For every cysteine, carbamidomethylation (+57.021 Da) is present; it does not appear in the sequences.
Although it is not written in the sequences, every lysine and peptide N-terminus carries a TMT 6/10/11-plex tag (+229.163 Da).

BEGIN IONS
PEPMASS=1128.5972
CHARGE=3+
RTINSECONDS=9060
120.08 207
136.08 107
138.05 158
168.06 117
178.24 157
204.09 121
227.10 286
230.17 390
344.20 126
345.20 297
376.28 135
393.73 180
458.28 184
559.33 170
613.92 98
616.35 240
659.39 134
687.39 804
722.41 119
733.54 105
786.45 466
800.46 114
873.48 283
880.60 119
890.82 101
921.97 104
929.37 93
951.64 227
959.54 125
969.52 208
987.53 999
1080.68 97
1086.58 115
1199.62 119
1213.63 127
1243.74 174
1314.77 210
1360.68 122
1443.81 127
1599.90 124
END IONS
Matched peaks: 120.08 (imm. F); 136.08 (imm. Y); 227.10 (int PE); 230.17 (whole tag); 345.20 (b1); 376.28 (y1); 458.28 (b2); 559.33 (b3); 616.35 (b4); 659.39 (a5); 687.39 (b5); 722.41 (y8^2); 733.54 (y2); 786.45 (b6); 800.46 (y10^2); 873.48 (b7); 880.60 (y3); 951.64 (y4); 959.54 (a8); 969.52 (b8-H2O); 987.53 (b8); 1080.68 (y5); 1213.63 (b10); 1243.74 (y6); 1314.77 (y7); 1360.68 (b11); 1443.81 (y8); 1599.90 (y10)
Candidate peptides:
1) DITGAVSNPEFFNYGVEAYEAFKK (prob. 99%)
Modifications: only the fixed ones
Molecular formula: C149[13C]12H238N31[15N]3O45
Calculated mass: 3382.7694 Da
Mass error: +0.1 ppm
Intensity explained: 82%
Cleavages seen: 19 of 23
Precursor neutral mass: 3382.770 Da
Residues the ladder does not order: P9-E10, F12-Y14, G15-V16

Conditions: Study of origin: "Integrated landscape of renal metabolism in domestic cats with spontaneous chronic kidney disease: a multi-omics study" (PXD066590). The material is from Felis catus. Experimental condition: material: kidney cortex. The proteins were cleaved with trypsin. Data acquired on Orbitrap Fusion Lumos.